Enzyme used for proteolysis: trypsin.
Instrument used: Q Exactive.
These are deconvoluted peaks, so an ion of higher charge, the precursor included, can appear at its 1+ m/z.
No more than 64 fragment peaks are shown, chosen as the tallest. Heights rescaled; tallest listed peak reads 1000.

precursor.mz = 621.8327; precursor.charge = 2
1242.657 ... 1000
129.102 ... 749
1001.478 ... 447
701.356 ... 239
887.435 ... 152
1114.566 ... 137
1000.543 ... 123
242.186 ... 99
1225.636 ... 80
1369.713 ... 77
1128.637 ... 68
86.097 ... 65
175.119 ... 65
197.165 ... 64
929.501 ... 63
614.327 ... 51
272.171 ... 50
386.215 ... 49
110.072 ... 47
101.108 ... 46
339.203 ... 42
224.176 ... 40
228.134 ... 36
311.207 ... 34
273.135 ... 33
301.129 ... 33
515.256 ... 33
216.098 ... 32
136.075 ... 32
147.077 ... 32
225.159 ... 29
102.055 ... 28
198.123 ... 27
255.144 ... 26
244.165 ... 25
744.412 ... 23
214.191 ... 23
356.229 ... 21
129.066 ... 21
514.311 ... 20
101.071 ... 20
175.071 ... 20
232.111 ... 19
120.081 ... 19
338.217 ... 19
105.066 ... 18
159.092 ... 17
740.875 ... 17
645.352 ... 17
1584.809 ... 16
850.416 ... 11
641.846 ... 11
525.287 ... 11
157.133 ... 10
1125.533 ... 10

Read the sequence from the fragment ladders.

A neutral mass of 1241.651 Da follows from the precursor at m/z 621.8327 with charge 2+.

y ladder as read from the C-terminus, with water plus a proton (19.018) as the base:
y1 175.119: +156.101 = R
y2 272.171: +97.052 = P
y3 386.215: +114.044 = N
y4 515.256: +129.041 = E
y5 614.327: +99.071 = V
y6 701.356: +87.029 = S
y7 887.435: +186.079 = W
y8 1001.478: +114.043 = N
y9 1114.566: +113.088 = L/I
MH+ - last y ion: 128.09 = K

b series from the N-terminal end, starting value H+ (1.007):
b2 242.186: +241.179 = a gap that could be K + L/I
b3 356.229: +114.043 = N

matched_peptide = KINWSVENPR; calculated_mass = 1241.652 Da. These steps cannot tell L from I.

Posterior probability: 0.99
Peak identities: 175.119 -> y1 | 272.171 -> y2 | 386.215 -> y3 | 515.256 -> y4 | 614.327 -> y5 | 701.356 -> y6 | 887.435 -> y7 | 1001.478 -> y8 | 1114.566 -> y9 | 242.186 -> b2 | 356.229 -> b3 | 255.144 -> y2-NH3 | 224.176 -> b2-H2O | 225.159 -> b2-NH3 | 338.217 -> b3-H2O | 339.203 -> b3-NH3 | 525.287 -> b4-NH3 | 101.108 -> a1 | 214.191 -> a2 | 1242.657 -> precursor | 86.097 -> L/I immonium | 102.055 -> E immonium | 159.092 -> W immonium